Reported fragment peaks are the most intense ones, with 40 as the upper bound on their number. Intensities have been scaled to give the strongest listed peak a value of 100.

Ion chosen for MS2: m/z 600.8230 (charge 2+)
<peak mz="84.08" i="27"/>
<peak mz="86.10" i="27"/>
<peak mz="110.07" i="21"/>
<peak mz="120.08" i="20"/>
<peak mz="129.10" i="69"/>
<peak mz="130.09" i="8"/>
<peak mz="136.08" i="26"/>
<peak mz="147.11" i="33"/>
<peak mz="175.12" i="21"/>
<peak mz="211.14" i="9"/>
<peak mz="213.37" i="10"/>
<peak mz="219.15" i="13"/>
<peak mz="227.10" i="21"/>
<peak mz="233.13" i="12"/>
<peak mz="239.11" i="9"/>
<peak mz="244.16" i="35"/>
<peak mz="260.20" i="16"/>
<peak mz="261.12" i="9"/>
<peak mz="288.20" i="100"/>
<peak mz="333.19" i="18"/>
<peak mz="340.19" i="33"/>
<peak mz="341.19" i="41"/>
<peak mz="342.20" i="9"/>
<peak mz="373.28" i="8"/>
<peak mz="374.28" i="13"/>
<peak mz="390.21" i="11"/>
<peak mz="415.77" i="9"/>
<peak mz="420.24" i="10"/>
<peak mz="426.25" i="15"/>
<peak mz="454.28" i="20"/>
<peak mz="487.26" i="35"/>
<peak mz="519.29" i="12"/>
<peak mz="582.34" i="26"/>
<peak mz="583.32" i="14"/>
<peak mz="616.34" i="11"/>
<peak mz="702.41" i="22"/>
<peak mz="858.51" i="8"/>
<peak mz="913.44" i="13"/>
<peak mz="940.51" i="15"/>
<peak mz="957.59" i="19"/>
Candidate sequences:
- YPTHTVVDLR [very strong]
PTMs: none | Elemental formula: C54H85N15O16 | Monoisotopic mass: 1199.6299 Da | Precursor error: +1.3 ppm | Share of listed intensity explained: 34% | Cleavages seen: 6 of 9 | Measured neutral mass: 1199.631 Da | Residues whose order the peaks leave open: T5-D8
Peak assignments:
m/z 86.10: imm. L/I
m/z 110.07: imm. H
m/z 136.08: imm. Y
m/z 175.12: y1
m/z 233.13: a2
m/z 261.12: b2
m/z 288.20: y2
m/z 420.24: y7²⁺
m/z 519.29: y9²⁺
m/z 702.41: y6
m/z 913.44: b8
m/z 940.51: y8

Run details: Organism: Maribacter sp. MAR_2009_72. Proteolysis was carried out with trypsin. Instrument and fragmentation method: Q Exactive HF, HCD.